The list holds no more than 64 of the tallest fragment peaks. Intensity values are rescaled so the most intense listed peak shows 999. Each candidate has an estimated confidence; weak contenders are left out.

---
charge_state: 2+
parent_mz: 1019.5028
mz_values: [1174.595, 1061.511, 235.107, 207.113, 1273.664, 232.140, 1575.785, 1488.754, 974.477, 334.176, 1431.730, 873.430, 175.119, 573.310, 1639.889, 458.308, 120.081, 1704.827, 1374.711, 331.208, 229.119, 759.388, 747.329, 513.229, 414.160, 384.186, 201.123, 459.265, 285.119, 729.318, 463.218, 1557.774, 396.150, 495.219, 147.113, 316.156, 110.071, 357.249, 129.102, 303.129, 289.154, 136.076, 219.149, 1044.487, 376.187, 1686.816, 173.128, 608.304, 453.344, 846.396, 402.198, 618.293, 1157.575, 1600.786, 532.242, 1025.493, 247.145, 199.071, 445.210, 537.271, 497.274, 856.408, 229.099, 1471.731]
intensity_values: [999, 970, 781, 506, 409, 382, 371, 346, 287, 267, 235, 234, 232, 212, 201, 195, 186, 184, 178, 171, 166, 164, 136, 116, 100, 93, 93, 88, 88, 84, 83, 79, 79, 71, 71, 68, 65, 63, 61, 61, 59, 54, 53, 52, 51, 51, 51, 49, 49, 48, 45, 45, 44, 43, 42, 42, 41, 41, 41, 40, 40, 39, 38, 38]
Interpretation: SFVESGGTVLSTNWNQVGR
Estimated probability: 99%
Modifications: none
Mass error: -0.3 ppm
Explained intensity: 82%
Measured neutral mass: 2036.991 Da
Peaks accounted for: Imm-F = 120.081 | int TV-CO = 173.128 | y1 = 175.119 | int TV = 201.123 | a2 = 207.113 | int FV-CO = 219.149 | int VE = 229.119 | y2 = 232.140 | b2 = 235.107 | int FV = 247.145 | int STN-H2O = 285.119 | int STN = 303.129 | y3 = 331.208 | b3 = 334.176 | int FVE = 376.187 | b4-H2O = 445.210 | y4 = 459.265 | b4 = 463.218 | b5-H2O = 532.242 | y5 = 573.310 | b8-H2O = 747.329 | y6 = 759.388 | b9-H2O = 846.396 | y7-NH3 = 856.408 | y7 = 873.430 | y8 = 974.477 | y9-NH3 = 1044.487 | y9 = 1061.511 | y10-NH3 = 1157.575 | y10 = 1174.595 | y11 = 1273.664 | y12 = 1374.711 | y13 = 1431.730 | y14-NH3 = 1471.731 | y14 = 1488.754 | y15-H2O = 1557.774 | y15 = 1575.785 | y16-H2O = 1686.816 | y16 = 1704.827

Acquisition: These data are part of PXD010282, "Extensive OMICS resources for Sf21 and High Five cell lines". The study's record names Spodoptera frugiperda and Trichoplusia ni. The sample: strain: Sf21; material: cells; extract: tryptic peptides, high pH reversed-phase prefractionated; method: MaxQuant Andromeda peak list, HCD FTMS. The proteins had been digested by trypsin. The software merged each recognised isotope cluster into one peak at charge 1.